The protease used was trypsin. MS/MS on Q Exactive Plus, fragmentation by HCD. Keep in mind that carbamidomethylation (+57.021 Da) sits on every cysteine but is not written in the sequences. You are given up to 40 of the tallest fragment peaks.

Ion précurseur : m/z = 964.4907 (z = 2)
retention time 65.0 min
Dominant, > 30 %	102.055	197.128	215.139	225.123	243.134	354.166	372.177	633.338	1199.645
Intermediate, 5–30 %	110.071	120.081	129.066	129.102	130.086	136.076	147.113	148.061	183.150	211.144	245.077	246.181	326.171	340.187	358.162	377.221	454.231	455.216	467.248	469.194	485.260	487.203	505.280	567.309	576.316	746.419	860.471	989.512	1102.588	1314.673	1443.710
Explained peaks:
mz,ion
215.139,a2
243.134,b2
372.177,b3
225.123,b2-H2O
1199.645,y11
354.166,b3-H2O
633.338,y6
102.055,a1
989.512,y9
860.471,y8
1314.673,y12
183.150,PI-CO internal
129.102,y1-H2O
147.113,y1
326.171,DPI internal
505.280,y4
245.077,ED internal
246.181,y2
377.221,y3
211.144,PI internal
340.187,PIE internal
454.231,PIEN internal
358.162,LED internal
1102.588,y10
130.086,y1-NH3
129.066,GA internal
1443.710,y13
746.419,y7
485.260,b4
576.316,y5
455.216,LEDP internal
467.248,b4-H2O
567.309,PIENL internal
487.203,ELED internal
Proposed sequence: EIELEDPIENLGAQMVK (prob. 0.50); or EIELEDPIENIGAQMVK (prob. 0.50)
Precursor neutral mass: 1926.967 Da